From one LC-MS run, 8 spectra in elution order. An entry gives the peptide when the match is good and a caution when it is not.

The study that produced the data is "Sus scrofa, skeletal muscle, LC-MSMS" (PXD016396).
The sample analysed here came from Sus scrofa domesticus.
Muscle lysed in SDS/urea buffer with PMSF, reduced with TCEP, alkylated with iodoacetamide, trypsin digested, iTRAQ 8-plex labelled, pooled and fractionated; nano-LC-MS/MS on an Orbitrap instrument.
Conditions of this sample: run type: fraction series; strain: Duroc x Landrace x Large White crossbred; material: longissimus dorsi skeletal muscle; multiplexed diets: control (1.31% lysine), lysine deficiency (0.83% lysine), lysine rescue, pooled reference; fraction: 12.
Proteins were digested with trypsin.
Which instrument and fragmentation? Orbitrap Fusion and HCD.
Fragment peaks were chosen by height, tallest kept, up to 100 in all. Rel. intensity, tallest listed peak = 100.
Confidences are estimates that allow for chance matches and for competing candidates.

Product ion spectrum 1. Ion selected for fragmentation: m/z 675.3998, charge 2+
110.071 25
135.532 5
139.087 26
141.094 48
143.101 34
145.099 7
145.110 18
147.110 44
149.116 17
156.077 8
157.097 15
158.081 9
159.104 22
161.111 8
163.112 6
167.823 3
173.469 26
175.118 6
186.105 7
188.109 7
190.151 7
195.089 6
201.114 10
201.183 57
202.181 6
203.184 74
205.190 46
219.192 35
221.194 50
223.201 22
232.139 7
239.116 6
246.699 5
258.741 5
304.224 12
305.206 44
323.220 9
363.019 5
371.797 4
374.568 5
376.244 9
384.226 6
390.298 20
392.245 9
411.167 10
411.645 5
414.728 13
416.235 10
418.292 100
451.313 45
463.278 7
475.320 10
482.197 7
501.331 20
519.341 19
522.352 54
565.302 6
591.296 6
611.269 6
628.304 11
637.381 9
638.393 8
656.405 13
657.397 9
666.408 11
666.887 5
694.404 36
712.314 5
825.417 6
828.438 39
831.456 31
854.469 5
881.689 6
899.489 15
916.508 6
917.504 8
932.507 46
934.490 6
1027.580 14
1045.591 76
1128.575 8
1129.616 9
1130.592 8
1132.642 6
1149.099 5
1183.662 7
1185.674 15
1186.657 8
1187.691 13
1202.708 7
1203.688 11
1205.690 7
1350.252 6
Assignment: [+304.2054]-ITHGDAK[+304.2054], 99%
Matched intensity: 32% | Neutral mass: 1348.785 Da
Interpreted peaks: y1 at 451.313; y2 at 522.352; y3 at 637.381; y4 at 694.404; y5 at 831.456; y5(2+) at 416.235; y6 at 932.507; b1 at 418.292; b2 at 519.341; b3 at 656.405; b5 at 828.438; b5(2+) at 414.728; b6 at 899.489; b2-H2O at 501.331; b3-H2O at 638.393; a1 at 390.298; precursor-H2O(2+) at 666.408; precursor-NH3(2+) at 666.887; Imm-H at 110.071

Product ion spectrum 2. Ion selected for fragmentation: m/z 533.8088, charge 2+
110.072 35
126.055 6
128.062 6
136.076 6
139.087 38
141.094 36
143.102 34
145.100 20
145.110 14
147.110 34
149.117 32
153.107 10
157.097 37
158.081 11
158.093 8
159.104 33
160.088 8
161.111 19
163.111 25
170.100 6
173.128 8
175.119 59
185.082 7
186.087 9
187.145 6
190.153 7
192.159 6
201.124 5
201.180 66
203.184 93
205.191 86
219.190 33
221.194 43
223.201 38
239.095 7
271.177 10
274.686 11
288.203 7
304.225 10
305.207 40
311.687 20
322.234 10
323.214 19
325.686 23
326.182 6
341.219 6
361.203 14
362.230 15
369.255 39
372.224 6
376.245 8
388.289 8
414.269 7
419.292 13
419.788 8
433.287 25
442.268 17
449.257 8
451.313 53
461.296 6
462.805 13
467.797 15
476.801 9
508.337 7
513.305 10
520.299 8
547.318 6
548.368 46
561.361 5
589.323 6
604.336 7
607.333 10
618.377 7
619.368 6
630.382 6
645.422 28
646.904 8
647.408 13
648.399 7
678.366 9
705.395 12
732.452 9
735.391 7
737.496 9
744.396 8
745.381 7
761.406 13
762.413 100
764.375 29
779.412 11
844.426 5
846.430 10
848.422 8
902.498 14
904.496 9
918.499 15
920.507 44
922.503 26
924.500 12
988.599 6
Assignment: [+304.2054]-GSASATIR, 75%
Neutral mass: 1065.603 Da
Interpreted peaks: y1 at 175.119; y2 at 288.203; y5 at 547.318; y7 at 705.395; b1 at 362.230; b3 at 520.299; b4 at 607.333; b5 at 678.366; b6 at 779.412; y1-NH3 at 158.093; y2-NH3 at 271.177; y3-NH3 at 372.224; y4-H2O at 442.268; b4-H2O at 589.323; b6-H2O at 761.406

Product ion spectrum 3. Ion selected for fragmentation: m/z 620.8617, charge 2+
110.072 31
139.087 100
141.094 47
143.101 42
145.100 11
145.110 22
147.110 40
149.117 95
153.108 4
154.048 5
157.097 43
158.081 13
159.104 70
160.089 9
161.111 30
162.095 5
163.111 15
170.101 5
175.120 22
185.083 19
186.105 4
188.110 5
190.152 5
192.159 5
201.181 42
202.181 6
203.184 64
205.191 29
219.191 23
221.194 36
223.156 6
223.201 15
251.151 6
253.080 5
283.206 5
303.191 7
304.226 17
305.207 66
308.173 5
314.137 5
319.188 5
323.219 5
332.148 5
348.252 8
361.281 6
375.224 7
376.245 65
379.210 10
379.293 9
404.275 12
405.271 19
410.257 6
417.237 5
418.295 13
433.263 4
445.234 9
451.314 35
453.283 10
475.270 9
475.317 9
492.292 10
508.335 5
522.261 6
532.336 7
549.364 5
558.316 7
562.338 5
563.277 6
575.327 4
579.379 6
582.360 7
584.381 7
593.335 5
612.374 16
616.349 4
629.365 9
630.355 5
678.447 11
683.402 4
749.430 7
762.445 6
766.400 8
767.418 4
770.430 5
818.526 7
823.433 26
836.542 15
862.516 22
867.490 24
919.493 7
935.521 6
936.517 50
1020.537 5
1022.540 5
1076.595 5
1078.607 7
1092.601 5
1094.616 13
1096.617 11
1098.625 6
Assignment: [+304.2054]-LGHHIGFR, 45%
Neutral mass: 1239.709 Da
Interpreted peaks: y1 at 175.120; y3 at 379.210; y4 at 492.292; y6 at 766.400; y7 at 823.433; b1 at 418.295; b2 at 475.317; b3 at 612.374; b4 at 749.430; b4(2+) at 375.224; b5 at 862.516; y4-NH3 at 475.270; a3 at 584.381; Imm-H at 110.072

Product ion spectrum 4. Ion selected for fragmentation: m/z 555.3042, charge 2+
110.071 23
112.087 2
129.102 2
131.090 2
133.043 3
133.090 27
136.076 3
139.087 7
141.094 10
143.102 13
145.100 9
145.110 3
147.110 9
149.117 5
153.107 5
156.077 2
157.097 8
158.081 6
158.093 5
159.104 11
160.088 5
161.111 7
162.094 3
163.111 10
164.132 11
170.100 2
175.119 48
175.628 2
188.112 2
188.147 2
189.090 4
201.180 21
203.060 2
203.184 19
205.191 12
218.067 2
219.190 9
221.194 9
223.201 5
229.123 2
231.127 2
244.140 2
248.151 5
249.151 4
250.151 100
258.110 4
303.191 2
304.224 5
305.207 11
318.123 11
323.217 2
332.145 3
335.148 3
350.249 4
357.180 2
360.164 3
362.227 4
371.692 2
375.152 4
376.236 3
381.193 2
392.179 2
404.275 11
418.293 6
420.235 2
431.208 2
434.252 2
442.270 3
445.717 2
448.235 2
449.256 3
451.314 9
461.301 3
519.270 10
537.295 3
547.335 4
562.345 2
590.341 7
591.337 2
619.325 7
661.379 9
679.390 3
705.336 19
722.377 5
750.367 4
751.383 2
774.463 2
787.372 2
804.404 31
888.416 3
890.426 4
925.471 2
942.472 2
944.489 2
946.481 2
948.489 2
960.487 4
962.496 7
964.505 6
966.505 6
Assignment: [+304.2054]-VGEAIC[+57.0215]R via the M+1 peak, 99%
Matched intensity: 19% | Neutral mass: 1108.594 Da (M+1 peak)
Interpreted peaks: y1 at 175.119; y2 at 335.148; y3 at 448.235; y4 at 519.270; y6 at 705.336; b1 at 404.275; b2 at 461.301; b3 at 590.341; b4 at 661.379; b5 at 774.463; y1-NH3 at 158.093; y2-NH3 at 318.123; y3-NH3 at 431.208; a3 at 562.345; Imm-R-NH3 at 112.087; Imm-C(cam) at 133.043

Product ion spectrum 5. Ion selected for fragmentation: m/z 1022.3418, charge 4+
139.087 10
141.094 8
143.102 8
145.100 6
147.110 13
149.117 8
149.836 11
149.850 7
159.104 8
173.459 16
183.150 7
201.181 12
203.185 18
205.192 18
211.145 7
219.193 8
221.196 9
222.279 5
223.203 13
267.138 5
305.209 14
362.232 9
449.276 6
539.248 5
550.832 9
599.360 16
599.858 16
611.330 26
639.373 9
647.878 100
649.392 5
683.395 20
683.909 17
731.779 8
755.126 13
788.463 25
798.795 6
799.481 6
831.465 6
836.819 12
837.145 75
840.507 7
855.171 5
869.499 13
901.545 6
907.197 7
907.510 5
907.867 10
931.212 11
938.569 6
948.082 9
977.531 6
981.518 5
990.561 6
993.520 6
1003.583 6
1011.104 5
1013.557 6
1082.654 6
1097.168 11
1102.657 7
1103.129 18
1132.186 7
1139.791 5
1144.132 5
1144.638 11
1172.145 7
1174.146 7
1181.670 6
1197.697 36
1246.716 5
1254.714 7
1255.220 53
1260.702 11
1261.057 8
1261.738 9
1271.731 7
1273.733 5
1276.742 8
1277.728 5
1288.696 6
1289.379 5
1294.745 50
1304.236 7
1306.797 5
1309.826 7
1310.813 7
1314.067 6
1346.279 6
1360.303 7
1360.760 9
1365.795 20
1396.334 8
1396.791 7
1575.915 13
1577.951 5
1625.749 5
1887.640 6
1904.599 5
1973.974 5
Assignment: [+304.2054]-GSGK[+304.2054]PSRPSK[+304.2054]PTVAMDPIAPPGK[+304.2054]PQNPR via the M+2 peak, 90%
Matched intensity: 52% | Neutral mass: 4085.338 Da (M+2 peak)
Interpreted peaks: y5 at 611.330; y7(2+) at 550.832; y8 at 1197.697; y8(2+) at 599.360; y9 at 1294.745; y9(2+) at 647.878; y10 at 1365.795; y10(2+) at 683.395; y12 at 1575.915; y12(2+) at 788.463; b1 at 362.232; b4 at 938.569; b10(2+) at 948.082; b14(2+) at 1132.186; b14(3+) at 755.126; b15(3+) at 798.795; b16(2+) at 1255.220; b16(3+) at 837.145; b17(3+) at 869.499; b18(2+) at 1360.303; b18(3+) at 907.197; b26(3+) at 1271.731; y9-NH3 at 1277.728; y9-NH3(2+) at 639.373; y20-H2O(2+) at 1346.279; b7-NH3 at 1261.738; b16-NH3(2+) at 1246.716; int. PI-CO at 183.150; int. PI at 211.145; tag ion at 305.209; y8(2+) 13C at 599.858

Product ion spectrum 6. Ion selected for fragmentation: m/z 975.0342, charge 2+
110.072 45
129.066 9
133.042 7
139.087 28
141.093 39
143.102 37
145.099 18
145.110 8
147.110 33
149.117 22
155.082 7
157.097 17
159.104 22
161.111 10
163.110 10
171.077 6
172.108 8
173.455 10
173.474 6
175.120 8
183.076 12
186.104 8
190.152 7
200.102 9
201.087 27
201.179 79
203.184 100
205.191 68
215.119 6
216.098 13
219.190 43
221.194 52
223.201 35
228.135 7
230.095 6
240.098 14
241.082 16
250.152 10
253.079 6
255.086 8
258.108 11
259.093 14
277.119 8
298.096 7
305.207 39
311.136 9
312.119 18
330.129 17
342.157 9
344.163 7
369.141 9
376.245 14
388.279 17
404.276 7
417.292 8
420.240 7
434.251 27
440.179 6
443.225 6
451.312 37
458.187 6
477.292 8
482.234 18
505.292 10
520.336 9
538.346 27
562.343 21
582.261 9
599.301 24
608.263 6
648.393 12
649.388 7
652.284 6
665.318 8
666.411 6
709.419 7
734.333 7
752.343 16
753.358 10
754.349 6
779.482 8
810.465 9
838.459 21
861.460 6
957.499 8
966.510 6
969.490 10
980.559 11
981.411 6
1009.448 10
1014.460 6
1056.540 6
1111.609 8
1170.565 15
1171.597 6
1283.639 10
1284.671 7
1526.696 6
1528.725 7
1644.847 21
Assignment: K[+304.2054]EFEMSNLQSK[+304.2054], 80%; alternatively [+304.2054]-KEFEMSNLQSK[+304.2054], 10%
The peaks do not settle the modification site.
Neutral mass: 1948.054 Da
Interpreted peaks for the leading candidate: y1 at 451.312; y2 at 538.346; y3 at 666.411; y4 at 779.482; y6 at 980.559; y7 at 1111.609; b2 at 562.343; b3 at 709.419; b4 at 838.459; b5 at 969.490; b6 at 1056.540; b7 at 1170.565; b8 at 1283.639; y2-H2O at 520.336; y3-H2O at 648.393; y3-NH3 at 649.388; a4 at 810.465; precursor-NH3(2+) at 966.510; tag ion at 305.207

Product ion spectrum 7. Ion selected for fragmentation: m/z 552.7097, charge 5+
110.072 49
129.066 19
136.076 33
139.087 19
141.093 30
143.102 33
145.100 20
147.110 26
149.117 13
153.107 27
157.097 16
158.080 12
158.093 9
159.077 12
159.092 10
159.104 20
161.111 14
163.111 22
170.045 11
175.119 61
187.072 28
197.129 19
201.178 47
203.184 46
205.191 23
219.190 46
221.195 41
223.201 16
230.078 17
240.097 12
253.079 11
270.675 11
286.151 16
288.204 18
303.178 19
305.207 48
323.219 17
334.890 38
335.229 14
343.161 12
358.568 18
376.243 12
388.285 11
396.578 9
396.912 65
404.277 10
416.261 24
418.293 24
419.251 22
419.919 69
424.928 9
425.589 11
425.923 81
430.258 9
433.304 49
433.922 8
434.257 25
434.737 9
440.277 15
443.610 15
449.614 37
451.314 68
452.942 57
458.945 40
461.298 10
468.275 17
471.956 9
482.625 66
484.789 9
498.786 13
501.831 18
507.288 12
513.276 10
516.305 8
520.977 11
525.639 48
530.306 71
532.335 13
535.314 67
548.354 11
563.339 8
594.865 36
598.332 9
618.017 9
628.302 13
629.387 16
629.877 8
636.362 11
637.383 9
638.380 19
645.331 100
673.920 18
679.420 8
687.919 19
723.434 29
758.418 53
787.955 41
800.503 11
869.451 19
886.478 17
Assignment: [+304.2054]-KK[+304.2054]HADSVAELGEQIDNLQR, 80%; alternatively K[+304.2054]K[+304.2054]HADSVAELGEQIDNLQR, 15%
The peaks do not settle the modification site.
Neutral mass: 2758.512 Da
Interpreted peaks for the leading candidate: y1 at 175.119; y2 at 303.178; y3 at 416.261; y4 at 530.306; y5 at 645.331; y6 at 758.418; y7 at 886.478; b1 at 433.304; b3(2+) at 501.831; b3(3+) at 334.890; b4(3+) at 358.568; b5(2+) at 594.865; b5(3+) at 396.912; b6(2+) at 638.380; b6(3+) at 425.923; b7(2+) at 687.919; b7(3+) at 458.945; b8(2+) at 723.434; b8(3+) at 482.625; b9(2+) at 787.955; b9(3+) at 525.639; b10(3+) at 563.339; y1-NH3 at 158.093; y2-NH3 at 286.151; y4-NH3 at 513.276; y5-NH3 at 628.302; y7-NH3 at 869.451; y7-H2O(2+) at 434.737; b6-H2O(2+) at 629.387; b6-NH3(2+) at 629.877; int. AD-CO at 159.077; int. AD at 187.072; int. DN at 230.078; int. IDN at 343.161; Imm-H at 110.072

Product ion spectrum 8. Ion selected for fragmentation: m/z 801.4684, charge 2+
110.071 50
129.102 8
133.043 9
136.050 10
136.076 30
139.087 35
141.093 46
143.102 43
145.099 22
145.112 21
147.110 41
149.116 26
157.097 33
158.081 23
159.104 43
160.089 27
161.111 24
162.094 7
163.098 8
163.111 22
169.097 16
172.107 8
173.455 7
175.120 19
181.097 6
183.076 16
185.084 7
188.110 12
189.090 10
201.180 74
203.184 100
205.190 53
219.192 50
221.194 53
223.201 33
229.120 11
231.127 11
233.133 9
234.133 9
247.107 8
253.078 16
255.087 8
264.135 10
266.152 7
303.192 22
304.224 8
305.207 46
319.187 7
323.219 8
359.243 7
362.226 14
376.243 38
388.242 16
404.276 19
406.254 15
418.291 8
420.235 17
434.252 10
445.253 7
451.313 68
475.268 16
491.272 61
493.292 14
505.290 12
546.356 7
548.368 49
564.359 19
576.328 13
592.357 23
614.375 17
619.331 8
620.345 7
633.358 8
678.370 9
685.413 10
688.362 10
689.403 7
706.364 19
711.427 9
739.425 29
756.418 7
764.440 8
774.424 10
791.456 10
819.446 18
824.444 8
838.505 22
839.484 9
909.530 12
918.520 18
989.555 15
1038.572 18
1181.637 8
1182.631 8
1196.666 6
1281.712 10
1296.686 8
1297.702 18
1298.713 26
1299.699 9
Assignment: [+304.2054]-TSVFVAEP[+15.9949]K[+304.2054], 40%
Neutral mass: 1600.922 Da
Interpreted peaks: y1 at 451.313; y2 at 564.359; y4 at 764.440; y8 at 1196.666; b1 at 406.254; b2 at 493.292; b3 at 592.357; b4 at 739.425; b5 at 838.505; b6 at 909.530; b7 at 1038.572; y2-H2O at 546.356; a4 at 711.427